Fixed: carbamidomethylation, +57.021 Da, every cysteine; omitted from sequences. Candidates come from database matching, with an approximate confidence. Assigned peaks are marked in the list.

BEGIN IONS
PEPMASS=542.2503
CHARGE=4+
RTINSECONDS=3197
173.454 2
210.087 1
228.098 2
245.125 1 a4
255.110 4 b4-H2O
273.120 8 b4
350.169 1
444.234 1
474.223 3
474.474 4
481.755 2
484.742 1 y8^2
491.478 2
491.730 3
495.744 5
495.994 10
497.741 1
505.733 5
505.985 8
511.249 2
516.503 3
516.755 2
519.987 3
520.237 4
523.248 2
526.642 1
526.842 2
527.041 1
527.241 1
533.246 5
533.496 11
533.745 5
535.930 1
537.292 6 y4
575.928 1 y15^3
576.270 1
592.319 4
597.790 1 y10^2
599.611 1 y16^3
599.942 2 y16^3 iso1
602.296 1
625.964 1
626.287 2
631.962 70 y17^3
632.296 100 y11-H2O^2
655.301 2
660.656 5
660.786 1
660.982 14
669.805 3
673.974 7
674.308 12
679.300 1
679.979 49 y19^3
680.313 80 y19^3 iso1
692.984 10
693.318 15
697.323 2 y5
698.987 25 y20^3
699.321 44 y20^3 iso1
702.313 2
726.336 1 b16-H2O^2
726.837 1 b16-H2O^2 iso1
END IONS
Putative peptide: AGGSPASYHGSPEASLCPQHR, 0.99
Chemical formula: C90H136N30O31S; Calculated monoisotopic mass: 2164.9708 Da; Error: +0.6 ppm; Share of listed intensity explained: 69%; Cleavages seen: 9 of 20; Protein's organism: Mus musculus; Measured neutral mass: 2164.972 Da

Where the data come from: Organism(s): Mus musculus. Recorded for this sample: run type: fraction series; strain: C57BL/6; material: cerebellum; extract: synaptosome fraction; treatment: DSSO cross-linking; fraction: SCX fraction 18. Digest: trypsin. Instrument: LTQ Orbitrap Elite, CID.